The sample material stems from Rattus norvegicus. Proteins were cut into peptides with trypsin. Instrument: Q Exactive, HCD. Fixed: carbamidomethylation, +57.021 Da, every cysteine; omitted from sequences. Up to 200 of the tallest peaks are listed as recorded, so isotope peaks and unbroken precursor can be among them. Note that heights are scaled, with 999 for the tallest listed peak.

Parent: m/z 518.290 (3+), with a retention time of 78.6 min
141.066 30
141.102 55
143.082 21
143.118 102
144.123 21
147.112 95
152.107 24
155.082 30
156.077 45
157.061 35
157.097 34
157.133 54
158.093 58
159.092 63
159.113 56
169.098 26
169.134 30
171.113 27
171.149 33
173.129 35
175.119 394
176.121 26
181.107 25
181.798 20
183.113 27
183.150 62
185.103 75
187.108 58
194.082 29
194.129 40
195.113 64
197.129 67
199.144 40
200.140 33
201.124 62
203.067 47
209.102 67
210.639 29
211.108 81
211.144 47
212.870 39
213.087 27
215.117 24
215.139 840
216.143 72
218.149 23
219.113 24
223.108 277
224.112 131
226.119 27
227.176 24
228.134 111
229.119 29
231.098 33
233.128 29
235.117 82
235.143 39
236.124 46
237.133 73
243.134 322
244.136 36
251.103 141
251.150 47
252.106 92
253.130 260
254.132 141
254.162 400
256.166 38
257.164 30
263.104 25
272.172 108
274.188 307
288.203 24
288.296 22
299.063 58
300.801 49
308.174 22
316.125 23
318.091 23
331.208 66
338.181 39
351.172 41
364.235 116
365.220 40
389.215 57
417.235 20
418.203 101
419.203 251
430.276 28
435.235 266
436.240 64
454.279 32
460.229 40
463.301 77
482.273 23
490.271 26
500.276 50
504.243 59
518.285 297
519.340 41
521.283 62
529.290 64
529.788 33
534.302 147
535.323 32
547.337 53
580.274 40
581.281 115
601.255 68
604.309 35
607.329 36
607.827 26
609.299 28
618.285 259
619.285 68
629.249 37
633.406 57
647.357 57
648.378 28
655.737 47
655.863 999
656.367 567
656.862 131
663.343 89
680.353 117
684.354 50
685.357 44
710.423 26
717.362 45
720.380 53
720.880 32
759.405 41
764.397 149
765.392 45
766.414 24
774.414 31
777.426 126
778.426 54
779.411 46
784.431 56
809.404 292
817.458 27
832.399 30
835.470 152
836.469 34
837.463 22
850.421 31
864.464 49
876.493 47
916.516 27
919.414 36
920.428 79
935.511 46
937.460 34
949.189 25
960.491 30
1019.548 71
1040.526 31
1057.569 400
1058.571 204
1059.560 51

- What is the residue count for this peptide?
  The peptide is 13 residues long.

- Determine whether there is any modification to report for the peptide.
  No, nothing to report.

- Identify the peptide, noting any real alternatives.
  1. LEPRPPVTEVPYR, probability 0.99

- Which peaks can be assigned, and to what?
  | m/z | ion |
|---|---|
| 655.86 | y11++ |
| 215.14 | a2 |
| 656.37 | y11++ isotope |
| 1057.57 | y9 |
| 175.12 | y1 |
| 243.13 | b2 |
| 518.29 | prec+++ |
| 435.24 | y3 |
| 1058.57 | y9 isotope |
| 764.40 | y6 |
| 534.30 | y4 |
| 418.20 | y3-NH3 |
| 663.34 | y5 |
| 216.14 | a2 isotope |
| 1019.55 | b9 |
| 436.24 | y3 isotope |
| 529.29 | y9++ |
| 158.09 | y1-NH3 |
| 647.36 | y11-NH3++ |
| 720.38 | y12++ |
| 547.34 | internal-PRPPV |
| 338.18 | y2 |
| 244.14 | b2 isotope |
| 607.33 | y10++ |
| 529.79 | y9++ isotope |
| 720.88 | y12++ isotope |
| 1040.53 | y9-NH3 |
| 648.38 | internal-PRPPVT |
| 176.12 | y1 isotope |
| 607.83 | y10++ isotope |
Looks chimeric with: LLHVAVSDVNDDVR (3+), giving b2 227.18, y2 274.19, b3 364.24, y3 389.22, b4 463.30, y4 504.24, y5 618.29, b6 633.41, b8 835.47, y8 919.41